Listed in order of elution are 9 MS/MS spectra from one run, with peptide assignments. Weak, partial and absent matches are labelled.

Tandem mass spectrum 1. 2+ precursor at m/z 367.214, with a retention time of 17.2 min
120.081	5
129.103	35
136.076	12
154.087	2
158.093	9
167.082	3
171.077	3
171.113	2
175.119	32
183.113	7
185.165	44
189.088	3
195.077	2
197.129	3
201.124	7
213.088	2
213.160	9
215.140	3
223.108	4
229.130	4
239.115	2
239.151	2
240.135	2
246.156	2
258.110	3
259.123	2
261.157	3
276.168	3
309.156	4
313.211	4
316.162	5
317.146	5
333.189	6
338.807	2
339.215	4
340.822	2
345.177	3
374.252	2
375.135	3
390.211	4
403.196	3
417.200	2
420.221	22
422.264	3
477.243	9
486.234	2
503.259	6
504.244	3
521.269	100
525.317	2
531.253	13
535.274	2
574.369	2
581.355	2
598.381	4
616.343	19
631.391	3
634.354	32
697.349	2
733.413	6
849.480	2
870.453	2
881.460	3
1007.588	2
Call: none found
Measured neutral mass: 732.413 Da

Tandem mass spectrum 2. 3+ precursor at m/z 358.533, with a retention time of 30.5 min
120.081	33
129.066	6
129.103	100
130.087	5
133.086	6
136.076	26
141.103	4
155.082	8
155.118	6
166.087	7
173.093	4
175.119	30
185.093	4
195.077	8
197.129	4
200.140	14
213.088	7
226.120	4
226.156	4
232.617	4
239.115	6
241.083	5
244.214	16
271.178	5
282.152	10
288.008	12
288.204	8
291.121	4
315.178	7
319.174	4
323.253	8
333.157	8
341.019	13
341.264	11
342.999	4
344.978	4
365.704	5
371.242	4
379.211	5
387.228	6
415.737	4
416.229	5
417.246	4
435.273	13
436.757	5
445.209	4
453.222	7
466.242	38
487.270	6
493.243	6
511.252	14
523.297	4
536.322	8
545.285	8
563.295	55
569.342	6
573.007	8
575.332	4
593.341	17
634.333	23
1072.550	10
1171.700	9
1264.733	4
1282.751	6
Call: HTNKGTFLR, 0.99
Measured neutral mass: 1072.577 Da | Residues the ladder does not order: H1-T2, N3-K4
Assignments: 120.081 imm. F, 175.119 y1, 232.617 b4-NH3++, 239.115 b2, 271.178 y2-NH3, 288.204 y2, 435.273 y3, 536.322 y4, 575.332 y5-H2O, 593.341 y5

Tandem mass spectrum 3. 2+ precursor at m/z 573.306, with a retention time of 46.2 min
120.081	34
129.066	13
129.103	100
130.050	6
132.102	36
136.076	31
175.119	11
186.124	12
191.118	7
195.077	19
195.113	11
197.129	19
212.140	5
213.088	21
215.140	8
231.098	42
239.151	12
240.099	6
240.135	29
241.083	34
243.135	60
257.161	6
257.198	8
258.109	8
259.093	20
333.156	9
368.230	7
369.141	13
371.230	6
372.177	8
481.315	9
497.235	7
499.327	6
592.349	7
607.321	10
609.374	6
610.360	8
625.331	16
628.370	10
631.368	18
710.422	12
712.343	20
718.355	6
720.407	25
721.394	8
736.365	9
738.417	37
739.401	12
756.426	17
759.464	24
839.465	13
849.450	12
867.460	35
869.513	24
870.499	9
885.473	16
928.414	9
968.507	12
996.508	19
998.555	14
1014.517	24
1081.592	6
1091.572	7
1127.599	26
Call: EEQKKLEEL, 0.98
Measured neutral mass: 1144.597 Da | Residues the ladder does not order: K5-L6
Assignments: 132.102 y1, 231.098 a2, 240.099 EQ-H2O internal, 241.083 b2-H2O, 243.135 y2-H2O, 257.161 QK internal, 257.198 KK internal, 258.109 EQ internal, 259.093 b2, 369.141 b3-H2O, 371.230 y6-H2O++, 372.177 y3-H2O, 497.235 b4-H2O, 499.327 KKLE internal, 625.331 b5-H2O, 631.368 y5, 738.417 b6-H2O, 739.401 b6-NH3, 756.426 b6, 759.464 y6, 867.460 b7-H2O, 869.513 y7-H2O, 870.499 y7-NH3, 885.473 b7, 996.508 b8-H2O, 998.555 y8-H2O, 1014.517 b8

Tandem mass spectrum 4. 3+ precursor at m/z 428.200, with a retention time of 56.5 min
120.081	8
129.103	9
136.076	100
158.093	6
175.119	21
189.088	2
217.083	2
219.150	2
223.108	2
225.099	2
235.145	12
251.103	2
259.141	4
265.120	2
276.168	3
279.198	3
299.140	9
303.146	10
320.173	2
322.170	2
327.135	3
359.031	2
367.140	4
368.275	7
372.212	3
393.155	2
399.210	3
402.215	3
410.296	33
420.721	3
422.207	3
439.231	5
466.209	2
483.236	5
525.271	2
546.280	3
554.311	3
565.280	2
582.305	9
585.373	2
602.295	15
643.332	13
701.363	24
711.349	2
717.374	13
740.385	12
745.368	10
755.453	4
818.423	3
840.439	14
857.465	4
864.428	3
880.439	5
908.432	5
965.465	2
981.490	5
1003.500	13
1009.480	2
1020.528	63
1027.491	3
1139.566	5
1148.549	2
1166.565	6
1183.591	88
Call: YSEYPPFSHR, 0.95
Measured neutral mass: 1281.578 Da | Residues the ladder does not order: Y1-S2, E3-Y4, S8-H9
Assignments: 120.081 imm. F, 136.076 imm. Y, 158.093 y1-NH3, 175.119 y1, 223.108 a2, 251.103 b2, 322.170 y5++, 399.210 y3, 546.280 y4, 643.332 y5, 740.385 y6

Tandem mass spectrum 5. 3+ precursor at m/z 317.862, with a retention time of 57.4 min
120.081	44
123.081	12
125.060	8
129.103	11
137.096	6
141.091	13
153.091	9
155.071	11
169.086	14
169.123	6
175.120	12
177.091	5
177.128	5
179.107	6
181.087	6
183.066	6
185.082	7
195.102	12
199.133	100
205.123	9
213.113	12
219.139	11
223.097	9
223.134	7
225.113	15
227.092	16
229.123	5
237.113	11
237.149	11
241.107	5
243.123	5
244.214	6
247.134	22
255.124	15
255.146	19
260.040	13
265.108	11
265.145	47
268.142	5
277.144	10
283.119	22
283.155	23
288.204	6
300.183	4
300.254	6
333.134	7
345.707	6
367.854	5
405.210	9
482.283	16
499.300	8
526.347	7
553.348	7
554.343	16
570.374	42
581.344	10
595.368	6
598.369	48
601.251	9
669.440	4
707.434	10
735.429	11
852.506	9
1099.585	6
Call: VQRITVHV, 0.50
Measured neutral mass: 950.564 Da
Assignments: 255.146 y2, 570.374 a5, 581.344 b5-NH3, 598.369 b5, 852.506 y7

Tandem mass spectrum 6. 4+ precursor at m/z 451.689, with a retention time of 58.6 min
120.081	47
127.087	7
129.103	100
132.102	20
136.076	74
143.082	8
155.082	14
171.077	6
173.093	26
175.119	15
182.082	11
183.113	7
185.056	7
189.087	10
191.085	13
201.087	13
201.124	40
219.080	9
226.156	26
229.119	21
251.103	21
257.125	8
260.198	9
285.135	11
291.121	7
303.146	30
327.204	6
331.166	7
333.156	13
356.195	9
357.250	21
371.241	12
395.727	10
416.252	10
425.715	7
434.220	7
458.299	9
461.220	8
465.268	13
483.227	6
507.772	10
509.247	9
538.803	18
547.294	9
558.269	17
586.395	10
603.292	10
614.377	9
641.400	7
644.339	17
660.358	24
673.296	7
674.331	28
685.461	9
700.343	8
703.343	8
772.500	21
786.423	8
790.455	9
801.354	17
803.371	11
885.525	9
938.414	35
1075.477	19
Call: STDDYFHHQDGYRY, 0.99
Measured neutral mass: 1802.727 Da | Residues the ladder does not order: S1-T2, D3-F6, G11-R13
Assignments: 120.081 imm. F, 136.076 imm. Y, 171.077 b2-H2O, 182.082 y1, 189.087 b2, 558.269 y4, 673.296 y5, 801.354 y6, 938.414 y7, 1075.477 y8

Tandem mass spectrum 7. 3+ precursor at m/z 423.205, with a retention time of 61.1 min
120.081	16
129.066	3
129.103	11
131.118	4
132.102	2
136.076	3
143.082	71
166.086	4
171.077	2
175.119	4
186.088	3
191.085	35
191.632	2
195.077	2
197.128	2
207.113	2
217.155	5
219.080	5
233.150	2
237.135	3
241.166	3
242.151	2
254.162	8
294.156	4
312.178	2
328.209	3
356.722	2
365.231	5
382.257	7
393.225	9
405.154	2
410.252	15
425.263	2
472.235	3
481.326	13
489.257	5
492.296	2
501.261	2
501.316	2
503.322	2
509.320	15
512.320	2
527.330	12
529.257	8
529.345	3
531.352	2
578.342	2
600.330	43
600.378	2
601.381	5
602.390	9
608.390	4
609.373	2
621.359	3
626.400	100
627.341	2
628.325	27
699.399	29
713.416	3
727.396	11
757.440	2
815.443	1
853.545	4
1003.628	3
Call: unassigned
Measured neutral mass: 1266.593 Da

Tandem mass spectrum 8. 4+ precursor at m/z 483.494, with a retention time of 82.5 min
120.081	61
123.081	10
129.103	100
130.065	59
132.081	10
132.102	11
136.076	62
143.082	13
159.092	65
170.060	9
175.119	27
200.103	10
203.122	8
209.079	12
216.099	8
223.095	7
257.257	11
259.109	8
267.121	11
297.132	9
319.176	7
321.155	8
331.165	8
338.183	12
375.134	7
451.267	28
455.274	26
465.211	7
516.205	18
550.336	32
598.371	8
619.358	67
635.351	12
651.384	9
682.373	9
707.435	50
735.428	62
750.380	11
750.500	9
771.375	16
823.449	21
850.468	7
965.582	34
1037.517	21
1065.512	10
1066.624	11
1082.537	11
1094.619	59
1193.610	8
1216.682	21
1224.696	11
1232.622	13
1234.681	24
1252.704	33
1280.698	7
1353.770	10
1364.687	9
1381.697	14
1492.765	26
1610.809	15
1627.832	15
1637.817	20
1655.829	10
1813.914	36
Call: DRDEVRFFKGNKYWA, 0.95
Measured neutral mass: 1929.947 Da | Residues the ladder does not order: D1-E4, V5-R6, G10-K12, W14-A15
Assignments: 120.081 imm. F, 136.076 imm. Y, 159.092 imm. W, 516.205 b4, 771.375 b6, 1037.517 a8, 1065.512 b8, 1193.610 b9, 1232.622 b10-H2O, 1492.765 b12, 1627.832 a13, 1637.817 b13-H2O, 1655.829 b13

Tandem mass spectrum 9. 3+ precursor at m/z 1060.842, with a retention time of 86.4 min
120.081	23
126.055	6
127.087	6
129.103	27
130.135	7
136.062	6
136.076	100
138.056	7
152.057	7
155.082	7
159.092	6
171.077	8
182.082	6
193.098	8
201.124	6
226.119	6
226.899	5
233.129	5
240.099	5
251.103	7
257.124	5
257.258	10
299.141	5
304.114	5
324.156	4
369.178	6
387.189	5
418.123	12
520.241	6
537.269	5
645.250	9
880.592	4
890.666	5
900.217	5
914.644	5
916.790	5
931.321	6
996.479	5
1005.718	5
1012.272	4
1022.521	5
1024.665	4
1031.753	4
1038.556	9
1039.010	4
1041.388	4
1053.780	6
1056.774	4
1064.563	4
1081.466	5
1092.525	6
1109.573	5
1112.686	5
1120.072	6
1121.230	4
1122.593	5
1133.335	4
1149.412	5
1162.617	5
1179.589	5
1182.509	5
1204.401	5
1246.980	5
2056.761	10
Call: no reliable match
Measured neutral mass: 3179.504 Da

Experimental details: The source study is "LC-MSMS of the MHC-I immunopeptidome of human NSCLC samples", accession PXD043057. The origin of the sample is Homo sapiens. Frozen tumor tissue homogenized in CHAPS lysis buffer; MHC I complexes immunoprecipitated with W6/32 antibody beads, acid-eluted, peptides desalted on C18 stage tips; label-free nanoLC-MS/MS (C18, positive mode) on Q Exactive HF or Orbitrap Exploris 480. Conditions of this sample: material: lung tumor tissue; clinical group: non-small cell lung carcinoma; extract: MHC class I immunoprecipitation (W6/32), eluted peptides. These peptides were analyzed without prior protease digestion.